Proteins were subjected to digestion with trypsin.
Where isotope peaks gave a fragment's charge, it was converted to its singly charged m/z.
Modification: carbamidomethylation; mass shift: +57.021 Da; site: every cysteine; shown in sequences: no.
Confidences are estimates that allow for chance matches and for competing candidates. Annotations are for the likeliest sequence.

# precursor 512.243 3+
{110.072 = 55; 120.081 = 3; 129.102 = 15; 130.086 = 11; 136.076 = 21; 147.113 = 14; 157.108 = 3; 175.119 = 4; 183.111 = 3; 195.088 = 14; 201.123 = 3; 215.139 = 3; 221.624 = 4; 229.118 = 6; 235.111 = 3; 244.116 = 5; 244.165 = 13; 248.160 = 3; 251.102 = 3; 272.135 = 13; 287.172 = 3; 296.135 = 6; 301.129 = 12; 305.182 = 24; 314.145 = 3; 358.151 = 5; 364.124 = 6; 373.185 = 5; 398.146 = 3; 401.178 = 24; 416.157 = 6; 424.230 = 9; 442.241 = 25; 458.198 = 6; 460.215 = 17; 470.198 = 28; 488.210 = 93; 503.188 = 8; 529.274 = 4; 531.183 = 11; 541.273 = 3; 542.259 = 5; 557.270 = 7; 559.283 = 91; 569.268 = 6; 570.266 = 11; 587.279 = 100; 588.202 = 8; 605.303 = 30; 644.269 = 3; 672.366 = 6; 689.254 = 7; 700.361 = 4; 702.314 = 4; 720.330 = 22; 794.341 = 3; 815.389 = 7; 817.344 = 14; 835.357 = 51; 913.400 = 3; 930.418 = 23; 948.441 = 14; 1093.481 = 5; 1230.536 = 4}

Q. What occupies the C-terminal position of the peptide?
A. It is lysine (K).

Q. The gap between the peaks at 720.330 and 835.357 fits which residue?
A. Gap of 115.027 observed, consistent with residue mass 115.027 for aspartate (D).

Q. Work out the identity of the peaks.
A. y1 147.113, y2 248.160, y3 305.182, y4 442.241, y4++ 221.624, y5 605.303, y6 720.330, y7 835.357, y8 948.441, b2 272.135, b3 401.178, b4 488.210, b5 587.279, b6 700.361, b7 815.389, b8 930.418, b9 1093.481, b10 1230.536, y1-H2O 129.102, y1-NH3 130.086, y3-H2O 287.172, y4-H2O 424.230, y6-H2O 702.314, y7-H2O 817.344, b4-H2O 470.198, b5-H2O 569.268, a3 373.185, a4 460.215, a5 559.283, a6 672.366, internal HG 195.088, internal ID-CO 201.123, internal ID 229.118, internal HGT 296.135, internal YH 301.129, internal YHG 358.151, internal DYH 416.157, internal DDYH 531.183, Imm-H 110.072, Imm-Y 136.076

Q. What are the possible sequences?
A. RDESVIDDYHGTK
Probability correct: 0.99